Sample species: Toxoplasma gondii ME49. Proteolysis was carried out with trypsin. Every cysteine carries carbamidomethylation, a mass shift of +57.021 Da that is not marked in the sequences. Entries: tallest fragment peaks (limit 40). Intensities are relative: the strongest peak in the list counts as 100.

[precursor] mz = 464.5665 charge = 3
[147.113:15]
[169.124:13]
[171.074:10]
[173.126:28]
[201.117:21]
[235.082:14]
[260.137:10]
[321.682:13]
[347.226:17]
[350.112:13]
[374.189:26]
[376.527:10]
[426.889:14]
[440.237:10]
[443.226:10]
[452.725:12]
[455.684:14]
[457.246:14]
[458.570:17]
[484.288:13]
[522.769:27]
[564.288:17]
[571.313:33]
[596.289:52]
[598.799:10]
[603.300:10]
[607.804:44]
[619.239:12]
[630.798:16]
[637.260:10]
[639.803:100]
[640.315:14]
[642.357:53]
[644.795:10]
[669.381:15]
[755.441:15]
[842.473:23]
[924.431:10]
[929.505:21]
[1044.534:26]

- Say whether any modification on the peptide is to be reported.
  Yes. Modification entry: oxidation on M3.

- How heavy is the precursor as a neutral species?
  1390.678 Da, i.e. (m/z − 1.00728) × 3.

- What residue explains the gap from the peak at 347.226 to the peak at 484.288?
  The gap amounts to 137.062; the matching residue is histidine (H) at residue mass 137.059.

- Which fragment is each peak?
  {"147.113": "y1 +K", "347.226": "y3 +SL", "484.288": "y4 +H", "642.357": "y6 +AS", "321.682": "y6++", "755.441": "y7 +L", "842.473": "y8 +S", "929.505": "y9 +S", "1044.534": "y10 +D", "522.769": "y10++", "596.289": "y11++ +M(ox)", "639.803": "y12++ +S", "564.288": "y11-CH4SO++", "607.804": "y12-CH4SO++", "630.798": "y12-H2O++", "619.239": "b6-H2O", "173.126": "a2"}

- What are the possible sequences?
  LSM(ox)DSSLASHSLK (0.99)